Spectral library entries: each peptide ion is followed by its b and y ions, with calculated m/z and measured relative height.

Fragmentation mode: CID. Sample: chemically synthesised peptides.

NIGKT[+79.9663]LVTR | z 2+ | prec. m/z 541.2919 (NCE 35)
175.119 -- 15 = y1
228.134 -- 21 = b2
244.663 -- 7 = y4++
276.167 -- 27 = y2
285.156 -- 8 = b3
297.636 -- 1 = b5++
335.170 -- 1 = y5++
375.235 -- 18 = y3
399.218 -- 5 = y6++
403.712 -- 2 = b7++
413.251 -- 13 = b4
427.728 -- 78 = y7++
454.236 -- 2 = b8++
484.270 -- 86 = y8++
488.319 -- 28 = y4
594.265 -- 3 = b5
669.333 -- 10 = y5
707.349 -- 3 = b6
797.428 -- 9 = y6
806.417 -- 13 = b7
854.450 -- 100 = y7
907.465 -- 7 = b8
967.534 -- 3 = y8

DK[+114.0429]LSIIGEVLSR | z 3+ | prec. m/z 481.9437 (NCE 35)
175.119 -- 7 = y1
188.121 -- 1 = y3++
237.655 -- 6 = y4++
262.151 -- 51 = y2
302.177 -- 3 = y5++
330.687 -- 20 = y6++
336.190 -- 3 = b5++
358.172 -- 7 = b2
375.235 -- 100 = y3
387.229 -- 34 = y7++
392.732 -- 26 = b6++
421.243 -- 14 = b7++
443.771 -- 7 = y8++
471.256 -- 16 = b3
474.303 -- 41 = y4
485.764 -- 2 = b8++
535.298 -- 91 = b9++
543.830 -- 16 = y10++
558.288 -- 5 = b4
591.840 -- 56 = b10++
603.346 -- 22 = y5
635.356 -- 22 = b11++
660.367 -- 71 = y6
664.898 -- 2 = y11++
671.372 -- 52 = b5
773.452 -- 4 = y7
784.456 -- 29 = b6
841.478 -- 5 = b7
970.520 -- 10 = b8
1069.589 -- 3 = b9

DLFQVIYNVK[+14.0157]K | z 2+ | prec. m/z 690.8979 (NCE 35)
229.118 -- 8 = b2
289.223 -- 8 = y2
376.187 -- 16 = b3
388.292 -- 4 = y3
439.279 -- 4 = y7++
502.335 -- 19 = y4
503.308 -- 13 = y8++
504.245 -- 20 = b4
576.842 -- 72 = y9++
603.314 -- 33 = b5
633.384 -- 42 = y10++
665.398 -- 62 = y5
716.398 -- 9 = b6
778.482 -- 100 = y6
877.551 -- 69 = y7
879.461 -- 5 = b7
993.504 -- 2 = b8
1005.609 -- 34 = y8
1092.572 -- 16 = b9
1152.678 -- 10 = y9

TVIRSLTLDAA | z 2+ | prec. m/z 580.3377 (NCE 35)
201.123 -- 5 = b2
276.119 -- 6 = y3
389.203 -- 10 = y4
442.782 -- 2 = b8++
470.309 -- 12 = b4
480.280 -- 3 = y9++
490.251 -- 18 = y5
500.295 -- 23 = b9++
529.814 -- 3 = y10++
535.814 -- 100 = b10++
557.341 -- 3 = b5
670.425 -- 21 = b6
690.367 -- 3 = y7
771.472 -- 17 = b7
846.468 -- 3 = y8
884.556 -- 26 = b8
959.552 -- 13 = y9
999.583 -- 16 = b9

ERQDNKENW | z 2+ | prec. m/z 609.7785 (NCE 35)
205.097 -- 10 = y1
286.151 -- 10 = b2
319.140 -- 29 = y2
322.143 -- 2 = b5++
386.191 -- 4 = b6++
414.210 -- 8 = b3
448.183 -- 6 = y3
450.712 -- 24 = b7++
507.734 -- 96 = b8++
529.237 -- 100 = b4
545.257 -- 75 = y8++
576.278 -- 10 = y4
643.279 -- 29 = b5
690.321 -- 55 = y5
771.374 -- 63 = b6
805.348 -- 4 = y6
900.417 -- 43 = b7
933.406 -- 2 = y7
1014.460 -- 4 = b8